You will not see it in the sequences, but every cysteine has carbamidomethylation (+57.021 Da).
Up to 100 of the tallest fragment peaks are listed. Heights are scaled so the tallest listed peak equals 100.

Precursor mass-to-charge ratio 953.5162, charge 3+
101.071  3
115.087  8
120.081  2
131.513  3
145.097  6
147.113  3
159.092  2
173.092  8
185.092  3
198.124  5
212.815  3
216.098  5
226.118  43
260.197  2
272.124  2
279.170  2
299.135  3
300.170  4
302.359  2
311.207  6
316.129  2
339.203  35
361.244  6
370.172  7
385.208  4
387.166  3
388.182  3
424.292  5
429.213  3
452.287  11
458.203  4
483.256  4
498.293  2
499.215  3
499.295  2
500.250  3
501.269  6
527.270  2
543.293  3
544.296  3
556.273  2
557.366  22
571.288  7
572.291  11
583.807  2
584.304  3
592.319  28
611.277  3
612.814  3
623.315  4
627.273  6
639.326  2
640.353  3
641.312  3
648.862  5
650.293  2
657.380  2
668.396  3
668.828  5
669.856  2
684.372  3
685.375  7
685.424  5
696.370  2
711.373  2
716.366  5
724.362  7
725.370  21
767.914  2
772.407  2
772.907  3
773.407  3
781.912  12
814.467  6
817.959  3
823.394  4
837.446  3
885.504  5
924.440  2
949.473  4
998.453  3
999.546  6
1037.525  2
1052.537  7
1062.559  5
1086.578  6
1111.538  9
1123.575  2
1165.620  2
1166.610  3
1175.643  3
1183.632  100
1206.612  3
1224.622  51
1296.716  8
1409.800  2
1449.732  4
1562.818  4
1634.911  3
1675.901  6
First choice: TASQLTSDGHLLPQIIPSNAEQPVTLK, 0.99
Mods: none | Molecular formula: C125H208N34O42 | Intensity explained: 75% | Bond coverage: 18 of 26 | Protein: Membrane protein insertase YidC (yidC, Q5ZR81) | Protein positions: 37-63
Identified fragments:
imm Q 101.07
a2 145.10
y1 147.11
b2 173.09
internal-PS 185.09
internal-PQ-CO 198.12
internal-SQ 216.10
internal-PQ 226.12
y2 260.20
internal-PSN 299.14
internal-LPQ 339.20
y3 361.24
b4-H2O 370.17
b4 388.18
internal-LLPQ 452.29
b5-H2O 483.26
internal-PSNAE 499.22
b5 501.27
b11++ 556.27
y5 557.37
y11-NH3++ 583.81
b6-H2O 584.30
y11++ 592.32
b12++ 612.81
internal-PSNAEQ 627.27
y12-NH3++ 640.35
y12++ 648.86
y6-NH3 668.40
y6 685.42
b14-H2O++ 716.37
b14++ 725.37
b15-H2O++ 772.91
b15-H2O++ M+1 773.41
b15++ 781.91
y7 814.47
y15++ 817.96
y8 885.50
b10 998.45
y9 999.55
y10 1086.58
b11 1111.54
y11-H2O 1165.62
y11-NH3 1166.61
y11 1183.63
b12-H2O 1206.61
b12 1224.62
y12 1296.72
y13 1409.80
b14 1449.73
b15 1562.82
y15 1634.91
b16 1675.90

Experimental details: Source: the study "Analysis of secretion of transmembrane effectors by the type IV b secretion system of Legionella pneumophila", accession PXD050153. Species sampled: Legionella pneumophila. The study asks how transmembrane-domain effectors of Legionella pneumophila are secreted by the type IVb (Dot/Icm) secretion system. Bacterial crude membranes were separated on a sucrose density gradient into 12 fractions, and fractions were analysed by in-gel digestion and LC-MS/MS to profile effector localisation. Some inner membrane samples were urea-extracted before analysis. Digestion: trypsin. Mass spectrometer: Q Exactive. Fragmentation method: HCD.